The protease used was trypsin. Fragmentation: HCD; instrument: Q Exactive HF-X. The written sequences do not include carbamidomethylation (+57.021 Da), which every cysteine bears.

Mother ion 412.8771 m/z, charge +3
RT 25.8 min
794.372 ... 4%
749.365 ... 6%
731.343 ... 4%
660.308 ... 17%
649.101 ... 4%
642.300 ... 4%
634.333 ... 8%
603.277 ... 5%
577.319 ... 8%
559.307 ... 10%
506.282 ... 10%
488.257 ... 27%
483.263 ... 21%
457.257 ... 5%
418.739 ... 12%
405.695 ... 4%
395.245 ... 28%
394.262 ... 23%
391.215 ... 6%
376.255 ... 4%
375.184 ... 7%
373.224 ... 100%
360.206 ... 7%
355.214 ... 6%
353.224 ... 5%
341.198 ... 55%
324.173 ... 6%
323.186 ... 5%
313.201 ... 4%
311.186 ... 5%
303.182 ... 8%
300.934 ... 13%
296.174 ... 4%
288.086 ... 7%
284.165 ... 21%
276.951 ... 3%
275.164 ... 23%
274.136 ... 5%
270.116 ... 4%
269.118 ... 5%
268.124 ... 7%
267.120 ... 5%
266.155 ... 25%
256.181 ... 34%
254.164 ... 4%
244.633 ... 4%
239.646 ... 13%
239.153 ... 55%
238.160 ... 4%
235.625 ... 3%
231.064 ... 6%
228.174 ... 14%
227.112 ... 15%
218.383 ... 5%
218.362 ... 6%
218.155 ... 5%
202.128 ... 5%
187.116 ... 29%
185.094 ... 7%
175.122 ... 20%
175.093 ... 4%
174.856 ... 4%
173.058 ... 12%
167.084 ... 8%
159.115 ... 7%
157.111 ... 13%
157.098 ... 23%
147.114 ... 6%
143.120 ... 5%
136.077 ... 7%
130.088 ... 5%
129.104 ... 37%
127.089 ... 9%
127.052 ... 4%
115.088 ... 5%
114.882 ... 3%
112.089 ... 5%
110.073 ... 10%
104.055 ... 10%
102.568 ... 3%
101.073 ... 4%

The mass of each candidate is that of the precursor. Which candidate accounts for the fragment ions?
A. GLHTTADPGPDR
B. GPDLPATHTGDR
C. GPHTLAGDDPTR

C - GPHTLAGDDPTR. b and y ion matches: 1 for A, 1 for B and 10 for C.

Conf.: 99%
Fragment assignments: 110.073 -> imm. H; 112.089 -> imm. R-NH3; 127.089 -> a2; 157.111 -> y1-H2O; 175.122 -> y1; 187.116 -> y3++; 235.625 -> y4-H2O++; 244.633 -> b5-H2O++; 274.136 -> b3-H2O; 288.086 -> int(GDD); 355.214 -> y3-H2O; 373.224 -> y3; 375.184 -> b8++; 488.257 -> b5-H2O; 506.282 -> b5; 559.307 -> b6-H2O; 577.319 -> b6; 603.277 -> y5; 634.333 -> b7; 642.300 -> y6-H2O; 660.308 -> y6; 731.343 -> y7; 749.365 -> b8